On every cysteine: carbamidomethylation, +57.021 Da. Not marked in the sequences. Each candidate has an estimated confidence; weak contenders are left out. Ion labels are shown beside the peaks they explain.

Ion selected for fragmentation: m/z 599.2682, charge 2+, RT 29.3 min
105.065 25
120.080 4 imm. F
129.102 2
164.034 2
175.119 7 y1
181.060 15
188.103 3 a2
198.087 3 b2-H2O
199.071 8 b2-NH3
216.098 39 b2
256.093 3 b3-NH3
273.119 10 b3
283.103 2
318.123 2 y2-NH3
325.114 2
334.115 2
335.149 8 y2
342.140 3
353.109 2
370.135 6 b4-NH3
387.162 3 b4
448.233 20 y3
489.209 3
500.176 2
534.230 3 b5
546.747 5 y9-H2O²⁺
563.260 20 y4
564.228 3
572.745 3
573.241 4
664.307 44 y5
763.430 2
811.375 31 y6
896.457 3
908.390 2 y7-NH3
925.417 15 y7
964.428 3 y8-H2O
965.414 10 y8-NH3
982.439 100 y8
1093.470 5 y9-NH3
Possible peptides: {"SQGNFTDLCR": "99%"}
Modifications: only the fixed ones; Molecular formula: C48H76N16O18S; Precursor error: -2.1 ppm; Bonds covered: 8 of 9; Protein's organism: Prevotella intermedia; Precursor neutral mass: 1196.522 Da; Order taken from the database: S1-Q2

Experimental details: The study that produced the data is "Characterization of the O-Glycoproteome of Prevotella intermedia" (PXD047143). The sample was taken from Prevotella intermedia ATCC 25611 = DSM 20706. The sample: strain: ATCC 25611. The peptides come from proteins digested with trypsin. Spectrometer: Orbitrap Fusion Lumos.